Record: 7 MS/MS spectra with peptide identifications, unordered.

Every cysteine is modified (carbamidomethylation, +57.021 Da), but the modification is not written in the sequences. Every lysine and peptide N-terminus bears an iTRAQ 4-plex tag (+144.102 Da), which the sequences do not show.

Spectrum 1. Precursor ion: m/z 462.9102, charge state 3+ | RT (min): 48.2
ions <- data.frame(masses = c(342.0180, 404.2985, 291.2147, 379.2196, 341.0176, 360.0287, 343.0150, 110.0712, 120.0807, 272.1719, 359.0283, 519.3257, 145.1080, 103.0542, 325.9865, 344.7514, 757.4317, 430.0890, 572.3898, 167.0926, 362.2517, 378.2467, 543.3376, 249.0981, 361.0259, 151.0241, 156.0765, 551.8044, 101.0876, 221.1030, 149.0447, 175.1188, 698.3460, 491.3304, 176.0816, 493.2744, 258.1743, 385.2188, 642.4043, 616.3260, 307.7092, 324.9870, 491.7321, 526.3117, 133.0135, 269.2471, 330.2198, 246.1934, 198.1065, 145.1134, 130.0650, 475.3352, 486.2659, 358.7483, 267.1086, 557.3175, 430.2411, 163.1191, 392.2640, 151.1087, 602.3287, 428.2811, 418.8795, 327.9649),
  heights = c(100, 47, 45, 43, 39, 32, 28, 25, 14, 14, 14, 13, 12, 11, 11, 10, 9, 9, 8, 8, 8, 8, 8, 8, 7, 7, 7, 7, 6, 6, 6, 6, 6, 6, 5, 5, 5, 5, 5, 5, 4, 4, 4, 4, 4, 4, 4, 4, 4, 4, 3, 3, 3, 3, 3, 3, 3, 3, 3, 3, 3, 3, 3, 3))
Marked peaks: 156.0765 -> y1, 491.7321 -> y8++, 551.8044 -> b8++, 616.3260 -> b9++, 267.1086 -> y2-H2O, 110.0712 -> immonium H, 120.0807 -> immonium F, 145.1080 -> whole tag
Best candidate: FLPSELRDEH
Chance of being right: 0.90
Formula: C59[13C]3H95N16[15N]O19
Backbone bonds with an ion: 3 of 9
Species: Homo sapiens
Stretches of unproven order: F1-L2, P3-D8

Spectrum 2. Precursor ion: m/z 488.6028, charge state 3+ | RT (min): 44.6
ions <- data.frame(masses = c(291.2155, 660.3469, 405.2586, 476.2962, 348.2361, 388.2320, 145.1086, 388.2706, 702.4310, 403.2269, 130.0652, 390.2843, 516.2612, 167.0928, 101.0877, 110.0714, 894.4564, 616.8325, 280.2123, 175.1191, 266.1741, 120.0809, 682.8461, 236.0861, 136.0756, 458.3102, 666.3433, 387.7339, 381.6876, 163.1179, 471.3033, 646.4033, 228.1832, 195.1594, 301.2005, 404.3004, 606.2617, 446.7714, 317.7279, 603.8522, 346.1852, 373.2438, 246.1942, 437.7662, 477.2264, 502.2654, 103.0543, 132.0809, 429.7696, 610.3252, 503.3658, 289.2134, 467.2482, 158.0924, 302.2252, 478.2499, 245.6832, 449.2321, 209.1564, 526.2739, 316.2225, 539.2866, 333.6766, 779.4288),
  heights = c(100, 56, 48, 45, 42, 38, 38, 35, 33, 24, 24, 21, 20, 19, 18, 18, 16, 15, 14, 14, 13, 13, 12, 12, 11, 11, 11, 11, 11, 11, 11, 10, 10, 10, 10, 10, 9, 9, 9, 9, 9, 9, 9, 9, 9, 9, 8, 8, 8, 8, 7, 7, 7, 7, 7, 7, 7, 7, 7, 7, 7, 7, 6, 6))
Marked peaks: 175.1191 -> y1, 458.3102 -> y4, 702.4310 -> y6, 429.7696 -> y7++, 616.8325 -> y11++, 346.1852 -> b3, 477.2264 -> b4, 606.2617 -> b5, 381.6876 -> b6++, 158.0924 -> y1-NH3, 449.2321 -> a4, 120.0809 -> immonium F, 145.1086 -> whole tag
Best candidate: SGGMERPFVLAR
Chance of being right: 0.90
Formula: C61[13C]3H106N19[15N]O17S
Backbone bonds with an ion: 7 of 11
Species: Homo sapiens
Stretches of unproven order: P7-F8, V9-A11

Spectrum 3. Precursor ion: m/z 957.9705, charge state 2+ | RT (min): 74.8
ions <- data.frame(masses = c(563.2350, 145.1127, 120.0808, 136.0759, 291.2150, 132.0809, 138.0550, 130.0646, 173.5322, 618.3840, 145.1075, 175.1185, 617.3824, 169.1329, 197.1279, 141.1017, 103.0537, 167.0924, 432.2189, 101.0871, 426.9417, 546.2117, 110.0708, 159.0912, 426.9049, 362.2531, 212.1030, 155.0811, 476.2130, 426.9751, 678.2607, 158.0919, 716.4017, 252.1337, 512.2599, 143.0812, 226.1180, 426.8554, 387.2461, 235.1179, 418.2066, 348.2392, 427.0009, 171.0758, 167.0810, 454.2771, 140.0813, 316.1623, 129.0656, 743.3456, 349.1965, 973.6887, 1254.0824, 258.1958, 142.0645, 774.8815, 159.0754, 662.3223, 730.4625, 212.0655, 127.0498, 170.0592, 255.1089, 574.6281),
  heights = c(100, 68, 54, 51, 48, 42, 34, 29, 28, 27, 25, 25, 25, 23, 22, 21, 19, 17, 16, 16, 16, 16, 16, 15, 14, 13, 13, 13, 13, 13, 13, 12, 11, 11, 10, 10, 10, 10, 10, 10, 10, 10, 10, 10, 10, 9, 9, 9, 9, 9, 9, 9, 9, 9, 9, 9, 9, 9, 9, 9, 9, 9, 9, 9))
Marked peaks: 175.1185 -> y1, 563.2350 -> y4, 678.2607 -> y5, 258.1958 -> b1, 617.3824 -> b4, 730.4625 -> b5, 158.0919 -> y1-NH3, 546.2117 -> y4-NH3, 136.0759 -> immonium Y, 159.0912 -> immonium W, 145.1075 -> whole tag
Best candidate: IYPVLGTYWDNCNR
Chance of being right: 0.90
Formula: C84[13C]3H127N22[15N]O24S
Backbone bonds with an ion: 6 of 13
Species: Homo sapiens
Stretches of unproven order: Y2-V4, G6-W9, N11-N13

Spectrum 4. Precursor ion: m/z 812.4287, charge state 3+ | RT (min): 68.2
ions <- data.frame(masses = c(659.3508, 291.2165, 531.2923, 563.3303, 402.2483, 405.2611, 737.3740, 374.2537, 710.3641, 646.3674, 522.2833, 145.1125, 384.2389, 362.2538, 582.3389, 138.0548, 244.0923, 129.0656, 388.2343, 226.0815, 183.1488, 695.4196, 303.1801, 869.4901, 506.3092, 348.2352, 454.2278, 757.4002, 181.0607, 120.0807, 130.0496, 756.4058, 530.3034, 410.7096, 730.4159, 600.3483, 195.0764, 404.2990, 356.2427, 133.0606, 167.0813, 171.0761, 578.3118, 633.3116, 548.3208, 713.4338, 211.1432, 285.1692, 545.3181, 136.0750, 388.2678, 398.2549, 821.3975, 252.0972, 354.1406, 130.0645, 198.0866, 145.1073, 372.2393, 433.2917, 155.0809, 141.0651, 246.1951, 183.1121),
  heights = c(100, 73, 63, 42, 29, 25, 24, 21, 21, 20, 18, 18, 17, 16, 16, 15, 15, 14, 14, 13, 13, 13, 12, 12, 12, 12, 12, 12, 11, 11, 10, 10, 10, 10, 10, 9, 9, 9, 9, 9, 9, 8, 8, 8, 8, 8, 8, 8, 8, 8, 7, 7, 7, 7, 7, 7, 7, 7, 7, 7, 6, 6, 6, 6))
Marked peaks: 291.2165 -> y1, 405.2611 -> y2, 506.3092 -> y3, 563.3303 -> y4, 710.3641 -> y5, 531.2923 -> b4, 659.3508 -> b5, 756.4058 -> b6, 869.4901 -> b7, 388.2343 -> y2-NH3, 545.3181 -> y4-H2O, 646.3674 -> y5-CH4SO, 821.3975 -> y6-NH3, 410.7096 -> y6-H2O++, 398.2549 -> b3-H2O, 388.2678 -> a3, 183.1488 -> int(PL-CO), 211.1432 -> int(PL), 244.0923 -> int(DQ)
Best candidate: LGTDQPLDQATISLQM(+15.99)GTNK
Chance of being right: 0.90
Formula: C97[13C]6H175N27[15N]2O36S
Backbone bonds with an ion: 9 of 19
Species: Homo sapiens
Stretches of unproven order: L1-D4, D8-Q15

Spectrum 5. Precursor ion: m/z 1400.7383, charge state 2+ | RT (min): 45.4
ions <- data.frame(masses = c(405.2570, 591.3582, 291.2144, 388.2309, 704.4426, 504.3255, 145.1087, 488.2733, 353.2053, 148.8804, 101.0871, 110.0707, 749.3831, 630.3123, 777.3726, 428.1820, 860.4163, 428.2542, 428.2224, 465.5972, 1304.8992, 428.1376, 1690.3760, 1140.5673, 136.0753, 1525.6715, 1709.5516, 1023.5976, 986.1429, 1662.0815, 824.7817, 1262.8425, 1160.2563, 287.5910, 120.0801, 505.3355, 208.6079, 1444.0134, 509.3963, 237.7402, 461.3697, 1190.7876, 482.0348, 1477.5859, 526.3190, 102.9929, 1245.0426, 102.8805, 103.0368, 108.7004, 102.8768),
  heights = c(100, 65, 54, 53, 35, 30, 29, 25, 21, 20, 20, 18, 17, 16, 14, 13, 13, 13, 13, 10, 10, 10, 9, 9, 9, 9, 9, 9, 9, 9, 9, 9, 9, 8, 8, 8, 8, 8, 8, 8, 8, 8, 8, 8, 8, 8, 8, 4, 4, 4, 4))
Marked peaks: 291.2144 -> y1, 405.2570 -> y2, 504.3255 -> y3, 591.3582 -> y4, 704.4426 -> y5, 353.2053 -> b2, 630.3123 -> b5, 777.3726 -> b6, 388.2309 -> y2-NH3, 860.4163 -> b7-H2O, 1140.5673 -> b18-NH3++, 488.2733 -> a3, 749.3831 -> a6, 110.0707 -> immonium H, 120.0801 -> immonium F, 136.0753 -> immonium Y, 145.1087 -> whole tag
Best candidate: AHYGGFTVQNEANKYQISVNK
Chance of being right: 0.90
Formula: C117[13C]9H194N33[15N]3O36
Backbone bonds with an ion: 8 of 20
Species: Homo sapiens
Stretches of unproven order: A1-H2, Y3-G5, T7-Q16

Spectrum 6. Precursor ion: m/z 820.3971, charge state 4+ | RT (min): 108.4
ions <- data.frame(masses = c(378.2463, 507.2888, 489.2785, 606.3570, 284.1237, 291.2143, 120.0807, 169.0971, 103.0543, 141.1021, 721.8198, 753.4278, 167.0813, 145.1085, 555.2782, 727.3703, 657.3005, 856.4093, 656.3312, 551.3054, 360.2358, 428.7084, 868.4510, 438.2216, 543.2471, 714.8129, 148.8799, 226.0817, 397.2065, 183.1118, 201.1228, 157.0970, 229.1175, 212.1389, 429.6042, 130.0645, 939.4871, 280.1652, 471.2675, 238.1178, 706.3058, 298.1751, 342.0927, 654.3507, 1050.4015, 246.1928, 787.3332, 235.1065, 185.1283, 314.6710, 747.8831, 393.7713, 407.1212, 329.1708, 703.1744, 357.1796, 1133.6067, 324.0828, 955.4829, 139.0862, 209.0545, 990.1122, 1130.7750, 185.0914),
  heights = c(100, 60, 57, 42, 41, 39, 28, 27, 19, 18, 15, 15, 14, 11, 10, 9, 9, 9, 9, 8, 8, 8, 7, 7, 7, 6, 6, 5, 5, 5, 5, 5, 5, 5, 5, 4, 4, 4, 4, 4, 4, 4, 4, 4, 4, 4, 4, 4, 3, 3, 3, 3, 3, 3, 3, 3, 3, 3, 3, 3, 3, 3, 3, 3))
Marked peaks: 291.2143 -> y1, 378.2463 -> y2, 507.2888 -> y3, 606.3570 -> y4, 753.4278 -> y5, 868.4510 -> y6, 939.4871 -> y7, 654.3507 -> y11++, 357.1796 -> b5++, 714.8129 -> b11++, 360.2358 -> y2-H2O, 489.2785 -> y3-H2O, 141.1021 -> int(PA-CO), 157.0970 -> int(PS-CO), 167.0813 -> int(PS-H2O), 169.0971 -> int(PA), 183.1118 -> int(SL-H2O), 185.0914 -> int(PS), 185.1283 -> int(IA), 201.1228 -> int(SL), 229.1175 -> int(EV), 280.1652 -> int(LPS-H2O), 284.1237 -> int(PAD), 298.1751 -> int(LPS), 397.2065 -> int(PADL), 555.2782 -> int(PSLAAD), 120.0807 -> immonium F, 145.1085 -> whole tag
Best candidate: SHCIAEVENDEM(+15.99)PADLPSLAADFVESK
Chance of being right: 0.90
Formula: C134[13C]6H220N34[15N]2O50S2
Backbone bonds with an ion: 10 of 26
Species: Homo sapiens
Stretches of unproven order: S1-A5, E6-E11, M12-L16, P17-A20

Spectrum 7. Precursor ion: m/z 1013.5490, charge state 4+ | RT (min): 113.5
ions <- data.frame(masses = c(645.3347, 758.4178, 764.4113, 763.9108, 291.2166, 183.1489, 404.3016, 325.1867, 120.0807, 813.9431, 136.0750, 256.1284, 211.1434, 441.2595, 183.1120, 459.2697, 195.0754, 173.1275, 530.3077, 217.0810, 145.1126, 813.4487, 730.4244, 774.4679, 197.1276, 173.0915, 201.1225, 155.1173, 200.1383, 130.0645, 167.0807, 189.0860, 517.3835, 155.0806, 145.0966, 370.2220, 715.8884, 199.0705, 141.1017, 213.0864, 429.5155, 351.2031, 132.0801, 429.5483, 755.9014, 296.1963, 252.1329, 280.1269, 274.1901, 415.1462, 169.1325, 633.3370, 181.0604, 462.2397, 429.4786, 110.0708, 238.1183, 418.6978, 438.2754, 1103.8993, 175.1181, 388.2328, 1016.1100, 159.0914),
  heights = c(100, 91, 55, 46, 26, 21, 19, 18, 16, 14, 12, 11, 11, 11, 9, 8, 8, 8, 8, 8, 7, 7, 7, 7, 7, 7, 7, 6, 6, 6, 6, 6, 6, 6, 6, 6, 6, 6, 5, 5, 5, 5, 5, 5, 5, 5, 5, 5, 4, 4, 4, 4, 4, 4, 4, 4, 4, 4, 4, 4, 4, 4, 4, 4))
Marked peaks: 291.2166 -> y1, 404.3016 -> y2, 517.3835 -> y3, 774.4679 -> y5, 763.9108 -> y12++, 813.4487 -> y13++, 388.2328 -> b3, 459.2697 -> b4, 530.3077 -> b5, 645.3347 -> b6, 758.4178 -> b7, 274.1901 -> y1-NH3, 370.2220 -> b3-H2O, 441.2595 -> b4-H2O, 730.4244 -> a7, 145.0966 -> int(TA-CO), 155.0806 -> int(TA-H2O), 169.1325 -> int(VP-CO), 173.0915 -> int(TA), 173.1275 -> int(IS-CO), 183.1120 -> int(IS-H2O), 183.1489 -> int(IP-CO), 189.0860 -> int(SE-CO), 197.1276 -> int(VP), 199.0705 -> int(SE-H2O), 201.1225 -> int(IS), 211.1434 -> int(IP), 217.0810 -> int(SE), 296.1963 -> int(VVP), 325.1867 -> int(PIN), 438.2754 -> int(IPIN), 764.4113 -> y12++ 13C, 813.9431 -> y13++ 13C
Best candidate: VGSAADIPINISETDLSLLTATVVPPSGREEPCLLK
Chance of being right: 0.90
Formula: C172[13C]6H300N44[15N]2O58S
Backbone bonds with an ion: 11 of 35
Species: Homo sapiens
Stretches of unproven order: V1-S3, P8-V23, P25-E31, P32-C33

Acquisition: organism=Homo sapiens. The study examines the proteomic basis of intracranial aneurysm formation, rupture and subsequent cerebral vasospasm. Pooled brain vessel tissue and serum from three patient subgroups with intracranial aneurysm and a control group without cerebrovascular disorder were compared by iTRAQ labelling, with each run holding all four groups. The sample: material: brain vessel tissue; groups in itraq mix: control and three intracranial aneurysm subgroups (pooled). Digest: trypsin. Acquisition details: instrument LTQ Orbitrap, fragmentation HCD.